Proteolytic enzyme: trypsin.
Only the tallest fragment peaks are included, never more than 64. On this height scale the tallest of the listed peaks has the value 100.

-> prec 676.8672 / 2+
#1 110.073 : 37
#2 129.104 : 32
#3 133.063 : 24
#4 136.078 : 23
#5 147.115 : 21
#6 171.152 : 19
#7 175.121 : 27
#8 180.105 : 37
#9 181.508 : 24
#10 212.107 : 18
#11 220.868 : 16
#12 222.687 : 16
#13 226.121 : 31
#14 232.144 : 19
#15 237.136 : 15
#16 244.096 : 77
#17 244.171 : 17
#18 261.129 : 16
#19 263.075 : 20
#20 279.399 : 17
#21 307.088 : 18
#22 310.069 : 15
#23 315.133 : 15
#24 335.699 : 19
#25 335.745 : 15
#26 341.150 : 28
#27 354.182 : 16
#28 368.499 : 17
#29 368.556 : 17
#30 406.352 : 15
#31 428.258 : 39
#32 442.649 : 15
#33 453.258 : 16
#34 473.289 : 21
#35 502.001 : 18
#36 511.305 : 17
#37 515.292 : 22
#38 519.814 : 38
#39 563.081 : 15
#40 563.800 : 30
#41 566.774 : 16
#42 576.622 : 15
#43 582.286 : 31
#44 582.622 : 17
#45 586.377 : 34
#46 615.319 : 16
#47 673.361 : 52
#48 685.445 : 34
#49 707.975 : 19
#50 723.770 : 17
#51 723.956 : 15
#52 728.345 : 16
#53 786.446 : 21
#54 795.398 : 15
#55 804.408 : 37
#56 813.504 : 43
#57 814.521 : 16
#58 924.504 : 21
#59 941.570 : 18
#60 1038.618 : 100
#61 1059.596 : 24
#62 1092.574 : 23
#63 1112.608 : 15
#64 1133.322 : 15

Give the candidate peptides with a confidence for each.
- DQAPQQVILQGR - very strong, 99%

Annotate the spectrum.
- 1038.618: y9
- 244.096: b2
- 813.504: y7
- 519.814: y9(2+)
- 586.377: y5
- 685.445: y6
- 175.121: y1
- 473.289: y4
- 232.144: y2
- 941.570: y8
- 511.305: y9-17(2+)
- 354.182: int(PQQ)
- 315.133: b3

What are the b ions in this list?
b2 and b3.

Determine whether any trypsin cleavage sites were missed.
It has none.